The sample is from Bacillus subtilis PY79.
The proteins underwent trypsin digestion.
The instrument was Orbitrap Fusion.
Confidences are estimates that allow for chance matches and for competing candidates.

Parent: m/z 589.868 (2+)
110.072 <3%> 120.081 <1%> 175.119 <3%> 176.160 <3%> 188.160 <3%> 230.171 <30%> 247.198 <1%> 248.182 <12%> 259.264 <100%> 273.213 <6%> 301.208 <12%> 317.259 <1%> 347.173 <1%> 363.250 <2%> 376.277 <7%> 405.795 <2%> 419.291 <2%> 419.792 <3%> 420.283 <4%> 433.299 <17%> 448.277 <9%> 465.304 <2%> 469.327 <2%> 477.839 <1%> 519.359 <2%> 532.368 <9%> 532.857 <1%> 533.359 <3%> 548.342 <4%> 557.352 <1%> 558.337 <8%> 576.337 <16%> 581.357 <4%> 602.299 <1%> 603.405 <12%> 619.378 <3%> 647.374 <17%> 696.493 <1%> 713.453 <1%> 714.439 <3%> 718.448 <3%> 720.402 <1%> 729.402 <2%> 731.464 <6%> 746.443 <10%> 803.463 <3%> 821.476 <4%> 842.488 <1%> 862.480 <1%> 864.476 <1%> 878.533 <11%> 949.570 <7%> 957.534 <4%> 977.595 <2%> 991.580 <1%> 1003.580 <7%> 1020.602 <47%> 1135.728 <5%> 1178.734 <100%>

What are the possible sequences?
[TMT6plex]-AFQAVGK[TMT6plex]
Assignment confidence: 99%
Alternative assignments: none

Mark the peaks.
1178.73 precursor | 230.17 intact tag | 433.30 y2 | 647.37 b4 | 576.34 b3 | 603.41 y4 | 301.21 b1 | 878.53 y6 | 746.44 b5 | 448.28 b2 | 532.37 y3 | 376.28 y1 | 273.21 a1 | 731.46 y5 | 420.28 a2 | 581.36 precursor-NH3²⁺ | 548.34 a3 | 803.46 b6 | 619.38 a4 | 718.45 a5 | 714.44 y5-NH3 | 347.17 internal-FQA | 120.08 imm. F